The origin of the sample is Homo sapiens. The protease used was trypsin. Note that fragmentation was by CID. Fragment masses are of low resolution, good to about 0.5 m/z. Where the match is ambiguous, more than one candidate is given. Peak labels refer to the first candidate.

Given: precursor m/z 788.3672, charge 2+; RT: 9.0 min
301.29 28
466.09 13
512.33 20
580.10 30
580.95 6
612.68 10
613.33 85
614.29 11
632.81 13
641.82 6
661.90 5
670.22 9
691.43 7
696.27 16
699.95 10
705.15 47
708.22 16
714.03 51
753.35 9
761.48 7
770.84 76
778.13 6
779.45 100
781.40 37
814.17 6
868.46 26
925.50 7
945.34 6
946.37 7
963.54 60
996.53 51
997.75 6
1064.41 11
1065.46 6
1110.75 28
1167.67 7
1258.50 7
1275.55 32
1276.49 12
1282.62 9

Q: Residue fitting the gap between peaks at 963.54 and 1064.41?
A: A residue mass of 101.05, that of threonine (T), matches the observed gap of 100.87.

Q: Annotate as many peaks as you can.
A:
| m/z | ion |
|---|---|
| 779.45 | precursor-H2O++ |
| 613.33 | b4 |
| 963.54 | y11 |
| 996.53 | b9 |
| 781.40 | b6 |
| 1275.55 | y14 |
| 580.10 | y6 |
| 301.29 | b1 |
| 1110.75 | b10 |
| 868.46 | b7 |
| 512.33 | b3 |
| 708.22 | y8 |
| 466.09 | y5 |
| 1276.49 | y14 isotope |
| 614.29 | b4 isotope |
| 1064.41 | y12 |
| 753.35 | a6 |
| 1282.62 | b12 |
| 925.50 | b8 |
| 946.37 | y11-NH3 |
| 1167.67 | b11 |
| 1258.50 | y14-NH3 |
| 1065.46 | y12 isotope |
| 778.13 | y9-NH3 |
| 945.34 | y11-H2O |
| 580.95 | y6 isotope |

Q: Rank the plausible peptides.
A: (+229.16)-APNTPASGANGDGSM (confidence 0.99)

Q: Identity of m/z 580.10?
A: It is y6 at m/z 580.10: the last 6 residues (NGDGSM), charge 1+.

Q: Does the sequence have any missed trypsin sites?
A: The peptide contains none.

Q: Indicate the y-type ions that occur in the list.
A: y5, y6, y8, y11, y12 and y14.